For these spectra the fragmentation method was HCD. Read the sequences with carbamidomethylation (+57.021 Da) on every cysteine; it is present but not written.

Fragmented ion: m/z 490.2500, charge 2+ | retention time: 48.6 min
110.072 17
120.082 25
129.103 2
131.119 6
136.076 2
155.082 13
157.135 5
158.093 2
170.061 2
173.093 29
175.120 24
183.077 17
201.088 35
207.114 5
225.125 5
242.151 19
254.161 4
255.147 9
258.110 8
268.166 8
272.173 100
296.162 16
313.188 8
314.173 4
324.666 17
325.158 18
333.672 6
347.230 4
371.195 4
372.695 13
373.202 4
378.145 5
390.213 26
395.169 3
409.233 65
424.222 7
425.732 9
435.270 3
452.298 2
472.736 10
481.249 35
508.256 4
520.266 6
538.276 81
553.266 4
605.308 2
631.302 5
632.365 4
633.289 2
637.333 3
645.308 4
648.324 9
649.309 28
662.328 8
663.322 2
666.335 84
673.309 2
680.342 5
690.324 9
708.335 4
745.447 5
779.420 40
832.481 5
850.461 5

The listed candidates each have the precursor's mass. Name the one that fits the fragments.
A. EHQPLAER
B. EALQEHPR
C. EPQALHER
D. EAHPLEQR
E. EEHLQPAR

The answer is EALQEHPR, option B. Matched b and y ions stand at 5 for A, 13 for B, 3 for C, 6 for D and 3 for E.

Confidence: probable
Peaks accounted for:
| m/z | ion |
|---|---|
| 110.072 | Imm-H |
| 158.093 | y(1)-17 |
| 173.093 | a(2) |
| 175.120 | y(1) |
| 183.077 | b(2)-18 |
| 201.088 | b(2) |
| 242.151 | internal LQ |
| 254.161 | y(2)-18 |
| 255.147 | y(2)-17 |
| 258.110 | internal QE |
| 272.173 | y(2) |
| 296.162 | b(3)-18 |
| 313.188 | internal ALQ |
| 314.173 | b(3) |
| 324.666 | y(5)-18^2 |
| 325.158 | y(5)-17^2 |
| 333.672 | y(5)^2 |
| 371.195 | internal LQE |
| 390.213 | y(6)^2 |
| 395.169 | internal QEH |
| 409.233 | y(3) |
| 424.222 | b(4)-18 |
| 425.732 | y(7)^2 |
| 481.249 | p-18^2 |
| 508.256 | internal LQEH |
| 520.266 | y(4)-18 |
| 538.276 | y(4) |
| 553.266 | b(5)-18 |
| 648.324 | y(5)-18 |
| 649.309 | y(5)-17 |
| 666.335 | y(5) |
| 680.342 | a(6) |
| 690.324 | b(6)-18 |
| 708.335 | b(6) |
| 779.420 | y(6) |
| 850.461 | y(7) |